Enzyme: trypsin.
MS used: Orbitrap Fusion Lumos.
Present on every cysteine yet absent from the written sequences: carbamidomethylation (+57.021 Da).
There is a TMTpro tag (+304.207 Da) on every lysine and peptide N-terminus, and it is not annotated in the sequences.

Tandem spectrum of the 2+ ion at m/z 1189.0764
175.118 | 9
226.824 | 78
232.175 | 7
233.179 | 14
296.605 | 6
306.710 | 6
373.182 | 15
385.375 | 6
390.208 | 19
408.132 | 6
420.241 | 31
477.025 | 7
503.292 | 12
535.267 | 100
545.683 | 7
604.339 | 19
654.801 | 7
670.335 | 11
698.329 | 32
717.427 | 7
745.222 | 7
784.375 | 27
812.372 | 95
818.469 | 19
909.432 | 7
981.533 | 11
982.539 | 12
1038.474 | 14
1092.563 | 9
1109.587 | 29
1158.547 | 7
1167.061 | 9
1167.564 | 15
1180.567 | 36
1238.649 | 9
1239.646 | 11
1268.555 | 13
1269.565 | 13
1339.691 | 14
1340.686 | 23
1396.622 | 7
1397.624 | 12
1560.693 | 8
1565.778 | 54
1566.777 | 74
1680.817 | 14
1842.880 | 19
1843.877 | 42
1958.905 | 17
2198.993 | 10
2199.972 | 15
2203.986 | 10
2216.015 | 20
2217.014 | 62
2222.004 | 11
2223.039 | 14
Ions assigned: 175.118 [y1]; 373.182 [y3-NH3]; 390.208 [y3]; 420.241 [b1]; 503.292 [y4]; 535.267 [b2]; 604.339 [y5]; 698.329 [b3]; 717.427 [y6]; 784.375 [a4]; 812.372 [b4]; 818.469 [y7]; 909.432 [b5]; 981.533 [y8]; 982.539 [y8 isotope]; 1038.474 [b6]; 1092.563 [y9-NH3]; 1109.587 [y9]; 1180.567 [precursor-NH3 2+]; 1268.555 [b8]; 1269.565 [b8 isotope]; 1339.691 [y11]; 1340.686 [y11 isotope]; 1396.622 [b9]; 1397.624 [b9 isotope]; 1565.778 [y13]; 1566.777 [y13 isotope]; 1842.880 [y15]
Matches:
1) DDYNPETEQYTLTISQR 99%
Mass error: -1.0 ppm
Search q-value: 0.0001
Precursor neutral mass: 2376.138 Da